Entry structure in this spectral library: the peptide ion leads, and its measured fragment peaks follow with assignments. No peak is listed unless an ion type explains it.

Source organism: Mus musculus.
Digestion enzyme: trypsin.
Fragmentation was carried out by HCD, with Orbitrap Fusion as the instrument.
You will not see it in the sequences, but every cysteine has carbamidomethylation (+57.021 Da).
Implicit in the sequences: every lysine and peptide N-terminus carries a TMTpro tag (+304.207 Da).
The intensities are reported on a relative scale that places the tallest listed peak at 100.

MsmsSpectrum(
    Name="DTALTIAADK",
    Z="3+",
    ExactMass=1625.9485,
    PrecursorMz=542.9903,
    masses=np.array([115.087, 143.082, 157.134, 185.130, 187.072, 187.144, 197.129, 215.139, 268.166, 286.177, 305.216, 420.243, 451.322, 503.278, 521.291, 564.334, 566.349, 574.318, 592.328, 619.372, 637.386, 677.415, 690.414, 705.412, 708.423, 778.463, 788.450, 806.460, 821.507, 901.538, 922.553]),
    heights=np.array([7, 5, 4, 3, 3, 9, 12, 8, 3, 3, 9, 11, 59, 3, 21, 8, 54, 6, 91, 3, 55, 8, 2, 57, 43, 4, 100, 66, 5, 3, 3]),
    ann=["internal AA-CO", "internal AA", "internal AL-CO", "internal AL", "internal AD", "internal LT-CO", "internal LT-H2O", "internal LT", "internal TAL-H2O", "internal TAL", "whole tag", "b(1)", "y(1)", "b(2)-H2O", "b(2)", "a(3)", "y(2)", "b(3)-H2O", "b(3)", "y(3)-H2O", "y(3)", "a(4)", "y(4)-H2O", "b(4)", "y(4)", "a(5)", "b(5)-H2O", "b(5)", "y(5)", "b(6)-H2O", "y(6)"]
)
Reliability: 0.99

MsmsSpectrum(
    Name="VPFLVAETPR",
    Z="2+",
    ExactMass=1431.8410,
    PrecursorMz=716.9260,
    masses=np.array([175.119, 255.145, 272.172, 305.215, 358.213, 373.220, 376.289, 404.284, 457.282, 528.318, 573.299, 648.406, 657.361, 672.369, 707.923, 761.490, 785.456, 860.559, 932.523, 1011.570, 1029.574]),
    heights=np.array([10, 13, 10, 20, 14, 12, 35, 57, 7, 3, 4, 8, 5, 3, 3, 12, 4, 5, 4, 4, 100]),
    ann=["y(1)", "y(2)-NH3", "y(2)", "whole tag", "internal PFL", "y(3)", "a(1)", "b(1)", "internal PFLV", "internal PFLVA", "y(5)", "b(3)", "internal PFLVAE", "y(6)", "parent-H2O++", "b(4)", "y(7)", "b(5)", "y(8)", "y(9)-H2O", "y(9)"]
)
Reliability: 0.99

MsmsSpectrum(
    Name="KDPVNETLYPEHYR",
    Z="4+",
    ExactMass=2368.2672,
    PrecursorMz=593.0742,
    masses=np.array([102.055, 110.071, 136.076, 175.119, 301.131, 305.215, 351.173, 364.163, 426.777, 432.705, 458.217, 475.242, 475.304, 524.838, 527.228, 581.860, 604.285, 646.381, 684.312, 687.900, 696.904, 701.338, 864.403, 977.490, 1078.536]),
    heights=np.array([8, 20, 56, 16, 7, 11, 20, 6, 85, 7, 6, 25, 25, 61, 6, 41, 12, 37, 7, 31, 34, 100, 27, 16, 5]),
    ann=["imm E", "imm H", "imm Y", "y(1)", "internal HY", "whole tag", "y(5)++", "internal PEH", "b(2)++", "y(6)++", "y(3)-NH3", "y(3)", "b(3)++", "b(4)++", "internal YPEH", "b(5)++", "y(4)", "b(6)++", "y(5)-NH3", "b(7)-H2O++", "b(7)++", "y(5)", "y(6)", "y(7)", "y(8)"]
)
Reliability: 0.99

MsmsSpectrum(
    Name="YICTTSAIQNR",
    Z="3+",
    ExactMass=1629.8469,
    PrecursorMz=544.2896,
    masses=np.array([101.071, 136.076, 158.092, 175.119, 272.136, 289.162, 305.215, 400.195, 417.221, 440.285, 468.279, 513.278, 530.306, 553.368, 581.364, 584.316, 601.343, 671.348, 688.375, 713.403, 741.395, 771.409, 789.424, 824.432, 842.445, 890.470, 1050.502]),
    heights=np.array([3, 5, 4, 12, 7, 6, 13, 7, 22, 12, 100, 3, 34, 9, 67, 3, 35, 5, 64, 7, 23, 3, 32, 6, 7, 19, 4]),
    ann=["imm Q", "imm Y", "y(1)-NH3", "y(1)", "y(2)-NH3", "y(2)", "whole tag", "y(3)-NH3", "y(3)", "a(1)", "b(1)", "y(4)-NH3", "y(4)", "a(2)", "b(2)", "y(5)-NH3", "y(5)", "y(6)-NH3", "y(6)", "a(3)", "b(3)", "y(7)-H2O", "y(7)", "b(4)-H2O", "b(4)", "y(8)", "y(9)"]
)
Reliability: 0.99